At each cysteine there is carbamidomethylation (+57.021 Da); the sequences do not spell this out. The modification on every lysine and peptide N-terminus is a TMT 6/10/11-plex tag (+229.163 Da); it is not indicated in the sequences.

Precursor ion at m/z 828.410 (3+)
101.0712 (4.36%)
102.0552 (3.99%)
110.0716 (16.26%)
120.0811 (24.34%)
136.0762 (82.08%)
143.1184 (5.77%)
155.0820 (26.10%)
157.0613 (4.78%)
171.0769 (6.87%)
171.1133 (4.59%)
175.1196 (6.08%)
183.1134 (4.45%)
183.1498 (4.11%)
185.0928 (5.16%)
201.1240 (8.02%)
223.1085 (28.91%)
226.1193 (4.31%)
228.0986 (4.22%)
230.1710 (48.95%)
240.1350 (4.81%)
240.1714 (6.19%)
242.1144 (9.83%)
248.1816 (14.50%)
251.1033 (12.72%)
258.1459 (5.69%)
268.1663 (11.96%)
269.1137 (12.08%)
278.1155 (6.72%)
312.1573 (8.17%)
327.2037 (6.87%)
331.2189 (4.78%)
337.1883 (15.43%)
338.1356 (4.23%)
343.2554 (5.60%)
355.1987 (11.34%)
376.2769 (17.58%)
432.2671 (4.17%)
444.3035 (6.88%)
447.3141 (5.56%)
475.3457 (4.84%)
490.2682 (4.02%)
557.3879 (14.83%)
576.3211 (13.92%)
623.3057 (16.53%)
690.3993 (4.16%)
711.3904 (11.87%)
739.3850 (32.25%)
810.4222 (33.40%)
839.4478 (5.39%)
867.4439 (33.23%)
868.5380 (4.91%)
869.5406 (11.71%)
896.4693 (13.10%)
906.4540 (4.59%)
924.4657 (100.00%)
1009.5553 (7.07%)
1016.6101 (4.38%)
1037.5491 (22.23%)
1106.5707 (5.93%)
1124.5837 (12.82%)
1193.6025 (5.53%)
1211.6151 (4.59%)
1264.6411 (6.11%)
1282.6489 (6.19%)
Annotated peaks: immonium Y (136.0762) | internal GL-CO (143.1184) | internal PG (155.0820) | internal GL (171.1133) | internal LS-H2O (183.1134) | internal SP (185.0928) | internal LS (201.1240) | intact tag (230.1710) | internal GLS-H2O (240.1350) | internal SPG (242.1144) | y(2)-H2O (251.1033) | internal GLS (258.1459) | internal PGL (268.1663) | y(2) (269.1137) | internal YGG (278.1155) | b(1) (331.2189) | y(3)-H2O (338.1356) | internal SPGL (355.1987) | b(2) (432.2671) | b(4) (576.3211) | y(6) (623.3057) | a(5) (711.3904) | b(5) (739.3850) | b(6) (810.4222) | a(7) (839.4478) | b(7) (867.4439) | a(8) (896.4693) | b(8)-H2O (906.4540) | b(8) (924.4657) | a(9) (1009.5553) | b(9) (1037.5491) | b(10)-H2O (1106.5707) | b(10) (1124.5837) | b(11)-H2O (1193.6025) | b(11) (1211.6151) | b(12)-H2O (1264.6411) | b(12) (1282.6489)
Peptide: TTSGYAGGLSSAYGGLTSPGLSYS 0.90; alternatively TTSGYAGGLSSAYGLGTSPGLSYS 0.10
Two adjacent residues could be the other way round.
Modified residues: only the fixed ones
Explained intensity: 71%
Bond coverage: 13 of 23
Organism: Homo sapiens
Precursor neutral mass: 2482.208 Da
Termini: one end was not made by the enzyme
Order not shown by the fragments: S3-G4, Y13-S18, P19-S22, Y23-S24

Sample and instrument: Source organism: Homo sapiens. Human iPSC-derived alveolar epithelial type 2 cells (iAEC2s) engineered with a doxycycline-inducible oncogenic KRAS G12D cassette were used to model the earliest events of lung adenocarcinoma initiation. Dox-exposed and vehicle-exposed cells were compared by TMT-labelled deep proteomics and phosphoproteomics; all eight samples were pooled in one TMT set, so every run holds both conditions. Proteins were proteolysed with trypsin. Mass spectrometer used: Q Exactive HF-X. Processing: isotope clusters collapsed and converted to charge 1; other peaks left as measured.